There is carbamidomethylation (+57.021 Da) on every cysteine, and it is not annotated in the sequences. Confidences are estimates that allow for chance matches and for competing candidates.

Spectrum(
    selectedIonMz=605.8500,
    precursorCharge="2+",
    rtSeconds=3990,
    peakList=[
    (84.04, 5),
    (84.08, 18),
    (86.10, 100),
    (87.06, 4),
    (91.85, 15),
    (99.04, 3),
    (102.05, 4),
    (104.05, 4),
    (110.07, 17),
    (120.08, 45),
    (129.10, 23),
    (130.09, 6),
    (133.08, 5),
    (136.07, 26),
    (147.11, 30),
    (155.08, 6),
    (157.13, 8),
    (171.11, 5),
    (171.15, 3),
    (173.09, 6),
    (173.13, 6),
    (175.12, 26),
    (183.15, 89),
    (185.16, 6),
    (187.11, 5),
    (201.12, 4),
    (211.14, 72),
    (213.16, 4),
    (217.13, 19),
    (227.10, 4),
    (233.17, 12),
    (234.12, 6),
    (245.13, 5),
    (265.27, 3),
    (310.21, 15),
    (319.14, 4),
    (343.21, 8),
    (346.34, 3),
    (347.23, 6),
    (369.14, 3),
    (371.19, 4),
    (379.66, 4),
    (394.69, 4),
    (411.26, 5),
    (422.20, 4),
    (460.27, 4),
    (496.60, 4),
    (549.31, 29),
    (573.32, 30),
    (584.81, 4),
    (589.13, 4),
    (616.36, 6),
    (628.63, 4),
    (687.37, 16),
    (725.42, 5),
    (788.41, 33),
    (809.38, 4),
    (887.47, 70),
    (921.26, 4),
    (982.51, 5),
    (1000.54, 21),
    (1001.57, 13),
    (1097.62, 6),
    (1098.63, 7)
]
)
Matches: {"IPIVTNPESLK": "90%"}
Mods: none; Monoisotopic mass: 1209.6969 Da; Explained intensity: 64%; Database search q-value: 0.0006; Precursor neutral mass: 1209.685 Da; Stretches of unproven order: P7-E8, S9-L10
Ion assignments: imm E-H2O = 84.04; imm K-NH3 = 84.08; imm L/I = 86.10; imm N = 87.06; imm E = 102.05; y1-H2O = 129.10; y1-NH3 = 130.09; y1 = 147.11; int VT-CO = 173.13; a2 = 183.15; int IV-CO = 185.16; int VT = 201.12; b2 = 211.14; int IV = 213.16; int PE = 227.10; int PIV = 310.21; y3 = 347.23; int PIVT = 411.26; y10^2+ = 549.31; y5 = 573.32; y6 = 687.37; y7 = 788.41; y8 = 887.47; y10 = 1097.62; y10 isotope = 1098.63

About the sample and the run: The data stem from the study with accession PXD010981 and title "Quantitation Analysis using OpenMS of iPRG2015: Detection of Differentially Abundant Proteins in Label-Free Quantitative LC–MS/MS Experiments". The biological source of the sample is Saccharomyces cerevisiae. Sample conditions: strain: S288c (ATCC 204508); material: tryptic digest of whole cells with spiked-in protein digests; spike-in mixture: sample 1. For digestion, trypsin was used. These are HCD spectra acquired on Q Exactive.